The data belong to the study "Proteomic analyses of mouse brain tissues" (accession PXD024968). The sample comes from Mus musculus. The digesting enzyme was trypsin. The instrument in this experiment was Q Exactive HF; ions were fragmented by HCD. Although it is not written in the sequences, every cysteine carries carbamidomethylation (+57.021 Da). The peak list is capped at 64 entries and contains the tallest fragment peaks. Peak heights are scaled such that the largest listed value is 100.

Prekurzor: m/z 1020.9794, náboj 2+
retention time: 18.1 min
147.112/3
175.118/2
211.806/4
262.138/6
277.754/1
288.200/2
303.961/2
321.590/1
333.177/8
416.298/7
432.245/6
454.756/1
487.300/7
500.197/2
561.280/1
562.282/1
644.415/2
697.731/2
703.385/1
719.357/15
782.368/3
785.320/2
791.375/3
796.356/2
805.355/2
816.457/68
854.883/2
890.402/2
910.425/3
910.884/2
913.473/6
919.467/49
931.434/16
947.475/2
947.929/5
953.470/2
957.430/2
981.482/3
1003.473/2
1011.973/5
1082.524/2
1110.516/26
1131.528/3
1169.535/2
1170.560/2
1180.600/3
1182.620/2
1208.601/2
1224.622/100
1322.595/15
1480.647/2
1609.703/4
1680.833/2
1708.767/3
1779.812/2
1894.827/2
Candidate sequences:
1) (-17.03)-QKQREEQAEPDGTEVADK [almost certain]
Chemical formula: C83H133N25O35
Calculated monoisotopic mass: 2039.9396 Da
Precursor error: +2.3 ppm
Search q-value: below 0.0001
Precursor neutral mass: 2039.944 Da
Labelled peaks: y_1 147.112; y_2 262.138; y_3 333.177; y_4 432.245; internal PDGTE 500.197; y_5 561.280; y_7 719.357; b_6 782.368; b_14-H2O^2+ 796.356; b_14^2+ 805.355; b_15^2+ 854.883; b_16^2+ 890.402; b_7 910.425; y_9 931.434; b_17^2+ 947.929; b_8 981.482; prec-H2O^2+ 1011.973; a_9 1082.524; b_9 1110.516; y_11 1131.528; b_11 1322.595; b_13 1480.647; b_14 1609.703; b_15 1708.767; b_16 1779.812; b_17 1894.827